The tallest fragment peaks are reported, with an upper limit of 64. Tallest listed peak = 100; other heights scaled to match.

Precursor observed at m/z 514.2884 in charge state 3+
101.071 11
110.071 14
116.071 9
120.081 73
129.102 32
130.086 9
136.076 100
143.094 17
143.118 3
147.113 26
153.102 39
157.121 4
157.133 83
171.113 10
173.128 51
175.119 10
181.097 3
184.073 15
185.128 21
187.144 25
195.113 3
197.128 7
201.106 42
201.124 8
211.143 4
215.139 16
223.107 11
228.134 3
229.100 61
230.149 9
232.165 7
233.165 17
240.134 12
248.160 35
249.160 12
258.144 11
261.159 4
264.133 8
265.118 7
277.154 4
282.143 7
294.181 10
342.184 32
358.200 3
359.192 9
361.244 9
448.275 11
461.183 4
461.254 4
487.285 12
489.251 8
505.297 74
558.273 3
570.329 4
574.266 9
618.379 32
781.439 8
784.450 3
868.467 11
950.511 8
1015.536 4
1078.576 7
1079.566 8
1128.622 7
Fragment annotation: y1 +K (147.113); y2 +T (248.160); y3 +L (361.244); y4 +S (448.275); y5 +G (505.297); y6 +L (618.379); y7 +Y (781.439); y8 +S (868.467); y9 +F (1015.536); y10 +L (1128.622); b2 +AL (185.128); y1-H2O (129.102); y1-NH3 (130.086); y2-H2O (230.149); y2-NH3++ (116.071); y5-H2O (487.285); a2 (157.133); internal LG-CO (143.118); internal LG (171.113); internal SL-CO (173.128); internal LT-CO (187.144); internal LT-H2O (197.128); internal PM-CO (201.106); internal SL (201.124); internal LP (211.143); internal LT (215.139); internal PM (229.100); internal LF-CO (233.165); internal LGS-H2O (240.134); internal YL-CO (249.160); internal LGS (258.144); internal LF (261.159); internal YL (277.154); internal LPM (342.184); internal GSLT (359.192); internal PMLF (489.251); immonium F (120.081); immonium Y (136.076)
Leading candidate: ALPMLFSYLGSLTK (confident)
Elemental formula: C73H117N15O19S; Calculated mass: 1539.8371 Da; Mass error: +4.1 ppm; Share of listed intensity explained: 80%; Bonds covered: 11 of 13; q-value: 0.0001; Organism: Neurospora crassa

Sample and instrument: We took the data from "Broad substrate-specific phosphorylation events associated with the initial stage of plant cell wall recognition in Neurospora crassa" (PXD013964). The sample was prepared from Neurospora crassa. Protein digestion was performed with trypsin. These spectra were measured on Q Exactive.